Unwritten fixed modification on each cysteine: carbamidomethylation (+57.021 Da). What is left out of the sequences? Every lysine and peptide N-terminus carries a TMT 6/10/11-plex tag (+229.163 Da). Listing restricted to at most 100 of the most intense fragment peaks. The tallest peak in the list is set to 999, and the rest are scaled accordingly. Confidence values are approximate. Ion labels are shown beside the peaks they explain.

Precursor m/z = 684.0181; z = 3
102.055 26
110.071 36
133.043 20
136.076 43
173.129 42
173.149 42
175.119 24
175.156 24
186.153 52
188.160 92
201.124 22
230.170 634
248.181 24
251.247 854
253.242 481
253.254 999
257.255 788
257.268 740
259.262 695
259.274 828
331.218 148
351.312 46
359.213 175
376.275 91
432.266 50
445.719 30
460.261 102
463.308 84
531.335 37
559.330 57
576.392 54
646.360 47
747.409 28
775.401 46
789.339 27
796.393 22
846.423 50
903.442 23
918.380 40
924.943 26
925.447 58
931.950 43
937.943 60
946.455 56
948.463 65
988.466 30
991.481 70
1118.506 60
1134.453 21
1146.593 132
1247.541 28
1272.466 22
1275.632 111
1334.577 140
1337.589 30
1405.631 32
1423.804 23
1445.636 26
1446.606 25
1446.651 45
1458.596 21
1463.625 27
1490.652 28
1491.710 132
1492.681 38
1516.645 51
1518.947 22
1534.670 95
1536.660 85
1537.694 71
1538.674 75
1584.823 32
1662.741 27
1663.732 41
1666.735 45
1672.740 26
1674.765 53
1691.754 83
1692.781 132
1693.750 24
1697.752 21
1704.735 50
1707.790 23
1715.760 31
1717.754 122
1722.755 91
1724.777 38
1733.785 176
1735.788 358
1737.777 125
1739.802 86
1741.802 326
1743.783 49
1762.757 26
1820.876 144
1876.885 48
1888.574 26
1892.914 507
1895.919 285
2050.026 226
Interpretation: unidentified

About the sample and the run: organism=Mytilus galloprovincialis. The sample: material: oocytes; multiplexed conditions: seawater control, DMSO 1.5 M, ethylene glycol 1.5 M, each cryoprotectant with flash freezing or monitored slow freezing; fraction: 3. Proteolysis: trypsin. MS instrument: LTQ Orbitrap Elite.